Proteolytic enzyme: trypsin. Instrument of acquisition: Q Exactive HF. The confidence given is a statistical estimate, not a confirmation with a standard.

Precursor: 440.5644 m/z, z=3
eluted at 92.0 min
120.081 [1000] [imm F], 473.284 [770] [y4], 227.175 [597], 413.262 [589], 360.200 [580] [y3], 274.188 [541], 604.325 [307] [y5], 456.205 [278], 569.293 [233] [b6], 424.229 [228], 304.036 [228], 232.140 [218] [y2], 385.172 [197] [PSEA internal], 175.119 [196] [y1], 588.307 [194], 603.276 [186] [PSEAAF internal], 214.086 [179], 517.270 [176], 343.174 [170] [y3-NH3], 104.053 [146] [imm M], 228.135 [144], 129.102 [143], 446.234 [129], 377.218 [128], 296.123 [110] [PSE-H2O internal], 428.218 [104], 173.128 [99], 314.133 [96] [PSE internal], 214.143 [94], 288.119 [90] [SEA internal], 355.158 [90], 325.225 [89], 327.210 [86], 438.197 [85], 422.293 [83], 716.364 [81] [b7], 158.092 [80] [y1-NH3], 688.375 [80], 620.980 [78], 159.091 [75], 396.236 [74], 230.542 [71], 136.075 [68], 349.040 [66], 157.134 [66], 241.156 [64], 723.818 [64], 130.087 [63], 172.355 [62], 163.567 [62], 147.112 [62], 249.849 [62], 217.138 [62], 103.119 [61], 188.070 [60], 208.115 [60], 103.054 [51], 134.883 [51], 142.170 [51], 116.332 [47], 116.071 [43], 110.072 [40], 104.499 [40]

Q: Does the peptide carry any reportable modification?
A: Modifications to report: none.

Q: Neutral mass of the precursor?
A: In daltons, 1318.671, from (m/z − 1.00728) × 3.

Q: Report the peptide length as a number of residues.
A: Its length is 12 residues.

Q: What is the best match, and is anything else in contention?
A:
1. IPSEAAFMLQGR	near certain, 99%

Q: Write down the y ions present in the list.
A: y1, y2, y3, y4 and y5.

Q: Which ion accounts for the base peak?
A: m/z 120.081 is identified as imm F, representing the immonium ion of phenylalanine.

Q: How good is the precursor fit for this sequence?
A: m/z (calc) = 440.5641; error = +0.8 ppm.